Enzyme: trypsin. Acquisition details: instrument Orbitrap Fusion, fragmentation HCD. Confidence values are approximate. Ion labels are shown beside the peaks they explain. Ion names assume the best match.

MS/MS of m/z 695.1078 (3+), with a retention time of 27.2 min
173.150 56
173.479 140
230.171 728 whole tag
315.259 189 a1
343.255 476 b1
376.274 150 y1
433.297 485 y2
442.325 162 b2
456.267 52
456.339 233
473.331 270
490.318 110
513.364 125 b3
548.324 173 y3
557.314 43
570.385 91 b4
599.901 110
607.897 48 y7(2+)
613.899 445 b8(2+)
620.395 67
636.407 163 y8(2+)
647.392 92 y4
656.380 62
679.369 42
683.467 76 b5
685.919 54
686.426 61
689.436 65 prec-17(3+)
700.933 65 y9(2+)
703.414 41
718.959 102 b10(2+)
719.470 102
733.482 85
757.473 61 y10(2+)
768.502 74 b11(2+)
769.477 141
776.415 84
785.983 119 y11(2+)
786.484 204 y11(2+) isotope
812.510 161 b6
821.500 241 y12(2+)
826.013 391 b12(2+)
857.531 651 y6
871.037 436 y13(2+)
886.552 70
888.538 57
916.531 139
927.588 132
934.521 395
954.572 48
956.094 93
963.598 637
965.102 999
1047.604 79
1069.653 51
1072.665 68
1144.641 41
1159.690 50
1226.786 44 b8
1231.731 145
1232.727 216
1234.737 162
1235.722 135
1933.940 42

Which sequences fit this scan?
1) (tmt)-IVAGLEGK(tmt)PLVDGK(tmt), very high, 99%

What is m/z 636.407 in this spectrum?
Ion: y8(2+). m/z: 636.407. Corresponds to the last 8 residues (GKPLVDGK), charge 2+.

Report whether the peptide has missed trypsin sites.
No missed sites.

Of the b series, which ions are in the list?
b1, b2, b3, b4, b5, b6, b8, b10, b11 and b12.

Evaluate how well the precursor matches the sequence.
Calc. m/z 695.1080, error -0.3 ppm.